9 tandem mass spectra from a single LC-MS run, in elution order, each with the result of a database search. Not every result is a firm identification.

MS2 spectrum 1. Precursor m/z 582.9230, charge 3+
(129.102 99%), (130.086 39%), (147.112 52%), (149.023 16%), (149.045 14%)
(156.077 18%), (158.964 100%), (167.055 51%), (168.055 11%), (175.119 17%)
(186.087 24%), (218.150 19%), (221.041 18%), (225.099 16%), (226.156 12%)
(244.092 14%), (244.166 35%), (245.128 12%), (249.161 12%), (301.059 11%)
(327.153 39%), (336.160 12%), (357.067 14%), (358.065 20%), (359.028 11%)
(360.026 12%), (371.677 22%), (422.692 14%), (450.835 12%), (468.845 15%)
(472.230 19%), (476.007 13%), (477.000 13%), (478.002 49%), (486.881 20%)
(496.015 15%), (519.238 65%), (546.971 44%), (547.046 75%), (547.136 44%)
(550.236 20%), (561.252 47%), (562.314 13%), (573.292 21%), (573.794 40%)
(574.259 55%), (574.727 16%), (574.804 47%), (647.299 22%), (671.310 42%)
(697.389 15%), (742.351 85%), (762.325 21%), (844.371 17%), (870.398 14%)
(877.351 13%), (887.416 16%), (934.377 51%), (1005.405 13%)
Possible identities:
#1 DSRPSQAAGDN(+0.98)QGDEAK (prob. 95%)
Formula: C67H107N23O32 | Mass error: +1.1 ppm | Intensity explained: 37% | Organism: Homo sapiens
Peak assignments:
129.10 y1-H2O
130.09 y1-NH3
147.11 y1
218.15 y2
244.09 int(AGD)
327.15 b6-H2O++
336.16 b6++
371.68 b7++
519.24 y5
647.30 y6
671.31 b6
742.35 b7
762.33 y7
870.40 b9
877.35 y8
934.38 y9
1005.41 y10

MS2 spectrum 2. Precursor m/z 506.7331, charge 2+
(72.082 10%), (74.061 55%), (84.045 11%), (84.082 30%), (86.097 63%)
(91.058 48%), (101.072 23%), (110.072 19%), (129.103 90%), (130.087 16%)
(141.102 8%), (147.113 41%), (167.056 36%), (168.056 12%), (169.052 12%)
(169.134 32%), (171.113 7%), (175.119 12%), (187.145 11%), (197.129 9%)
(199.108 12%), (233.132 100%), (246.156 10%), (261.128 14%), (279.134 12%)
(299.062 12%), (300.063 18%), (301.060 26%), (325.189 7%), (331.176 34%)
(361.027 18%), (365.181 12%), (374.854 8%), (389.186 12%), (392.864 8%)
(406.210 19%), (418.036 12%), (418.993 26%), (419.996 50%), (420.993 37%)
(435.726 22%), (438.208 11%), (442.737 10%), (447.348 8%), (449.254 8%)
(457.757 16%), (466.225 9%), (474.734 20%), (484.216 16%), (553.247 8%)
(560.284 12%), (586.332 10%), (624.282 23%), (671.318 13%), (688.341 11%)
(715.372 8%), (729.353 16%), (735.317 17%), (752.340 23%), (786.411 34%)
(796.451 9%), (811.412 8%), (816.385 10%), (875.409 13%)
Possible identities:
#1 M(+15.99)LQAMGW(+31.99)K (prob. 85%)
#2 none of these (prob. 15%)
Formula: C43H69N11O13S2 | Mass error: -0.1 ppm | Intensity explained: 39% | Organism: Homo sapiens
Peak assignments:
84.05 imm Q-NH3
84.08 imm K-NH3
86.10 imm L/I
101.07 imm Q
129.10 y1-H2O
130.09 y1-NH3
147.11 y1
197.13 b2-CH4SO
233.13 a2
261.13 b2
325.19 b3-CH4SO
365.18 y2
389.19 b3
474.73 precursor-CH4SO++
553.25 y4
624.28 y5
735.32 y6-NH3
752.34 y6

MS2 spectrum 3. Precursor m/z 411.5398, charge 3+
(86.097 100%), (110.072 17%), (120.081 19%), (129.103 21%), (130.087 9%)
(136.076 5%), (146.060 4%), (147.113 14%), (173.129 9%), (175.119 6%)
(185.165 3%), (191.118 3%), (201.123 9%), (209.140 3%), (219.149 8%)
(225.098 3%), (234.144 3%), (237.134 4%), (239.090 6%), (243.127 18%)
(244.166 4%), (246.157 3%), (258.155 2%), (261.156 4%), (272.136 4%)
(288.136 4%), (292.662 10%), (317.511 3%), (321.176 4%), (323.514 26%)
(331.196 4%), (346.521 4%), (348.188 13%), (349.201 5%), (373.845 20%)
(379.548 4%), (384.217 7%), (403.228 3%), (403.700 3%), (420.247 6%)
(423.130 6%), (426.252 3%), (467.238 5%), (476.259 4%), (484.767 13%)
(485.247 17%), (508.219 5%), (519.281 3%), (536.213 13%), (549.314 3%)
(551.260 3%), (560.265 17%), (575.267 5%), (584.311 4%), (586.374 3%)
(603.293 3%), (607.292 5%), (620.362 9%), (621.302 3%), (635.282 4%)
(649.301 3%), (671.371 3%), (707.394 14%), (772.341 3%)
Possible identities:
#1 LC(+47.98)RDLVHSNK (prob. 90%)
Formula: C49H85N17O18S | Mass error: -0.3 ppm | Intensity explained: 67% | Organism: Homo sapiens
Peak assignments:
86.10 imm L/I
110.07 imm H
129.10 y1-H2O
130.09 y1-NH3
147.11 y1
209.14 int(VH-CO)
225.10 int(HS)
237.13 int(VH)
243.13 y4++
261.16 y2
272.14 int(RD)
292.66 y5++
323.51 y8+++
348.19 y3
349.20 y6++
373.85 y9+++
423.13 int(C(+47.98)RD)
467.24 y4-H2O
476.26 y8-NH3++
484.77 y8++
485.25 y4
508.22 a4
536.21 b4
551.26 y9-H2O++
560.27 y9++
584.31 y5
621.30 a5
649.30 b5

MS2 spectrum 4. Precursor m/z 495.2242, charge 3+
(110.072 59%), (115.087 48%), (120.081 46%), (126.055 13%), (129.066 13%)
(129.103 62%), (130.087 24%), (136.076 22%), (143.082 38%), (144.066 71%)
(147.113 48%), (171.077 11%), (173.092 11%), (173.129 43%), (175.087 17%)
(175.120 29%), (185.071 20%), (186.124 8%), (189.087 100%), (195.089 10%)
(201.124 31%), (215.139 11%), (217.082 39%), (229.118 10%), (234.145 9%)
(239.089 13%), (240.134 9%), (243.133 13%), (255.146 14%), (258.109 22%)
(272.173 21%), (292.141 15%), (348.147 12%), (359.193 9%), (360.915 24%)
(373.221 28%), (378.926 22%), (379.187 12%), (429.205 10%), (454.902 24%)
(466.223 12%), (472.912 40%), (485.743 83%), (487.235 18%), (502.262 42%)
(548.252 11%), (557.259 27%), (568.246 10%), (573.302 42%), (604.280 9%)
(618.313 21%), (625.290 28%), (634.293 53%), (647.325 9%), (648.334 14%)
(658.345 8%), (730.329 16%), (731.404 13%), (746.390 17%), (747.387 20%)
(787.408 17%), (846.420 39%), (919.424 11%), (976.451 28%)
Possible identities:
#1 DTPGHGSGW(+15.99)AETPR (prob. 70%)
#2 none of these (prob. 30%)
Peak assignments:
110.07 imm H
175.12 y1
189.09 a2
217.08 b2
255.15 y2-NH3
272.17 y2
292.14 int(PGH)
373.22 y3
379.19 y6-H2O++
502.26 y4
548.25 y10-H2O++
557.26 y10++
573.30 y5
625.29 y12-H2O++
634.29 y12++
919.42 y8
976.45 y9

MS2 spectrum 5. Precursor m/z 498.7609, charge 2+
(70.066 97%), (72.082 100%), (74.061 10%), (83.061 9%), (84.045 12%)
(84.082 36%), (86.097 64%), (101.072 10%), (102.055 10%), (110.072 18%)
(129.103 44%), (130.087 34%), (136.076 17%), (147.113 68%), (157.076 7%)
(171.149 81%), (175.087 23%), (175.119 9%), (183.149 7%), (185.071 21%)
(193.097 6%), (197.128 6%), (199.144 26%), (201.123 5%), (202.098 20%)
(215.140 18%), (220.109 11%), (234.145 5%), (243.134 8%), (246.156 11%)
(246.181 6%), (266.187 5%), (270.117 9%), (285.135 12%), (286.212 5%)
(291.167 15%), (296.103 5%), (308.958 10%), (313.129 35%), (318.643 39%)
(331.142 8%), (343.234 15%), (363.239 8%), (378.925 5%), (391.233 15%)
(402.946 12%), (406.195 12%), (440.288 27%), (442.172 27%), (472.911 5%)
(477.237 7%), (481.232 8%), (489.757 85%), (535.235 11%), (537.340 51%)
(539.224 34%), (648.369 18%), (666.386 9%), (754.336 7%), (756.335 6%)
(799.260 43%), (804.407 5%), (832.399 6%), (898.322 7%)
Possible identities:
#1 W(+15.99)QEPPPVK (prob. 45%)
#2 QW(+15.99)EPPPVK (prob. 30%)
#3 none of these (prob. 25%)
Peak assignments (top candidate):
70.07 imm P
72.08 imm V
84.05 imm E-H2O
84.08 imm K-NH3
101.07 imm Q
102.06 imm E
129.10 y1-H2O
130.09 y1-NH3
147.11 y1
175.09 a1
197.13 int(PV)
246.18 y2
313.13 b2-H2O
331.14 b2
343.23 y3
391.23 int(PPPV)
440.29 y4
442.17 b3-H2O
489.76 precursor-H2O++
537.34 y5
539.22 b4-H2O
648.37 y6-H2O
666.39 y6
832.40 b7-H2O

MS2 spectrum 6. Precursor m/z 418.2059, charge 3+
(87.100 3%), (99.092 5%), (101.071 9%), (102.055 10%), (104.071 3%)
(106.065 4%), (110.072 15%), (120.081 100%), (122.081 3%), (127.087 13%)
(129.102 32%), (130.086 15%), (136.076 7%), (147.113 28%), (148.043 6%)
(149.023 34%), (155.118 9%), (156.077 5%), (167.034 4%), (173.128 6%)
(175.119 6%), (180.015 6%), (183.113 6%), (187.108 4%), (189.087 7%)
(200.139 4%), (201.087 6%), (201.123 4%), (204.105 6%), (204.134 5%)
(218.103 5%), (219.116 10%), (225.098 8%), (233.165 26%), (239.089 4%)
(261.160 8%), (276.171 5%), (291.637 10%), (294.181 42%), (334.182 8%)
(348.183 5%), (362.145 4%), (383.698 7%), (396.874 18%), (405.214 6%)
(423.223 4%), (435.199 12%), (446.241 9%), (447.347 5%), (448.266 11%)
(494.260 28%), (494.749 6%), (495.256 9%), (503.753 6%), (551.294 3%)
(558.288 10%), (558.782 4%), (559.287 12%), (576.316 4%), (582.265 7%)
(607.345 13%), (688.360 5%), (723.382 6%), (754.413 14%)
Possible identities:
#1 M(+15.99)VN(+0.98)HFIAEFK (prob. 99%)
Formula: C58H85N13O16S | Mass error: +0.1 ppm | Intensity explained: 61% | Organism: Homo sapiens
Peak assignments:
102.06 imm E
110.07 imm H
120.08 imm F
129.10 y1-H2O
130.09 y1-NH3
147.11 y1
183.11 b2-CH4SO
201.09 int(AE)
219.12 a2
233.17 int(FI-CO)
261.16 int(FI)
276.17 y2-H2O
294.18 y2
396.87 precursor-CH4SO+++
405.21 y3-H2O
423.22 y3
435.20 b4-CH4SO
446.24 y7++
494.26 y4
494.75 y8-H2O++
503.75 y8++
582.27 b5-CH4SO
607.35 y5
754.41 y6

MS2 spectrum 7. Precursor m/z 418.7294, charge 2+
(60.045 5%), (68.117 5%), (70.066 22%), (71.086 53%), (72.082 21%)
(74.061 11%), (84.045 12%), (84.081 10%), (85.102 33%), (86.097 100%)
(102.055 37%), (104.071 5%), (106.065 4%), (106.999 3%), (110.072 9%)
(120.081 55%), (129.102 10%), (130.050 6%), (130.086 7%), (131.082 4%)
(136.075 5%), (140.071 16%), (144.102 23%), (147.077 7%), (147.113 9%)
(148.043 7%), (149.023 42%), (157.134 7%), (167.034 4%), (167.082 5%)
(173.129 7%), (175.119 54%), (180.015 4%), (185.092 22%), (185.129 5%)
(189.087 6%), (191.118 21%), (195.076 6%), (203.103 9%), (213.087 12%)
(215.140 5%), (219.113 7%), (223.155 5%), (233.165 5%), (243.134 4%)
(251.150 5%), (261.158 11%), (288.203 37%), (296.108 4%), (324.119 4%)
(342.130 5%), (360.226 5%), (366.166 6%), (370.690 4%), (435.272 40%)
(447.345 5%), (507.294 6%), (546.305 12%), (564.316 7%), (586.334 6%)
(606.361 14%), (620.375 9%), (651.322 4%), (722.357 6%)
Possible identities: no peptide assigned

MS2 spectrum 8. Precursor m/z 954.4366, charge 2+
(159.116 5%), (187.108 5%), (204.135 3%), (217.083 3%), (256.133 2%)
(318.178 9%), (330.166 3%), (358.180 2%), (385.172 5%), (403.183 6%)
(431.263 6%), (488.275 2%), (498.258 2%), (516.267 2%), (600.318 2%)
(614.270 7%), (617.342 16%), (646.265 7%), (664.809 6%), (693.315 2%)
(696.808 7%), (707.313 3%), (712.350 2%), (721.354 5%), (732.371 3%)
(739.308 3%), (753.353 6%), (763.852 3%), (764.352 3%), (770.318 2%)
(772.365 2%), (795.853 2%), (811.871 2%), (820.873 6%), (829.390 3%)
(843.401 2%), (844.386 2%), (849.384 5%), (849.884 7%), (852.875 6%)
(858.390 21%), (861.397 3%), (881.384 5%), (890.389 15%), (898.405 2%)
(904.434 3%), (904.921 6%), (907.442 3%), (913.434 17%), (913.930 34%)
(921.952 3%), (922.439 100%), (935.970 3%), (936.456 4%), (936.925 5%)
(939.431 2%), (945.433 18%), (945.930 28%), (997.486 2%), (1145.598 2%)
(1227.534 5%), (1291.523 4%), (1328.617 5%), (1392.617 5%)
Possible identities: not identified

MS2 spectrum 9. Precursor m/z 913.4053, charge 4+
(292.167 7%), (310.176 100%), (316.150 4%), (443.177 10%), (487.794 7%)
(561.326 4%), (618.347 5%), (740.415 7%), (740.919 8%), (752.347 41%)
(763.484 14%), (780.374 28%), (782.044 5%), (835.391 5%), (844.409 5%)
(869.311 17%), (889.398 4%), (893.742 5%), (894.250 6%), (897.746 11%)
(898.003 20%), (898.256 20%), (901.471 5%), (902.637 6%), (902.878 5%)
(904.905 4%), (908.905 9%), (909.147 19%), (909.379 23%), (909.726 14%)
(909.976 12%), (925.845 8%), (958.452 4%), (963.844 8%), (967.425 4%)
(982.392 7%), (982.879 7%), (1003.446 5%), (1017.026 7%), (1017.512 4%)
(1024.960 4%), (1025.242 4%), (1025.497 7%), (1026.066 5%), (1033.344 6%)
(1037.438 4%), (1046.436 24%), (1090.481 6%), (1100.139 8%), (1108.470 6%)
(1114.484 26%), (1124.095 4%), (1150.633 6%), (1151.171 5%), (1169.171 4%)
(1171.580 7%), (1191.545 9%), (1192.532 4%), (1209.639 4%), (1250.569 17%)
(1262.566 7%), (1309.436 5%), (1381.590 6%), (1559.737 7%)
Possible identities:
#1 SIDDTSNFDEFPESDILKPTVATSNHPETDYK with a calcium ion in place of two protons (+37.947 Da) (unlocalised) (prob. 40%)
#2 none of these (prob. 60%)
Peak assignments:
292.17 y2-H2O
310.18 y2
316.15 b3
443.18 int(PETD)
752.35 y6
780.37 y14++
889.40 y7
908.91 precursor-H2O++++
909.15 precursor-NH3++++
1003.45 y8
1033.34 b9
1037.44 b18-H2O++
1046.44 b18++
1090.48 y9
1114.48 b30+++
1171.58 y21++
1262.57 y11
1559.74 y14

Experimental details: The sample derives from Homo sapiens. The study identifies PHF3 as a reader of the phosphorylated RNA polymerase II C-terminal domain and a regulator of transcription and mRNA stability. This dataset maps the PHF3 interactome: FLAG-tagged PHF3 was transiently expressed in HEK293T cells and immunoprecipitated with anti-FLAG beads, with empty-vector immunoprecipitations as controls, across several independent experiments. Conditions of this sample: strain: HEK293T; material: cells (anti-FLAG immunoprecipitate); treatment: empty vector control; time: 48 h after transfection; extract: glycine eluate, trypsin digest. Cleavage enzyme: trypsin. Instrument: Q Exactive, HCD.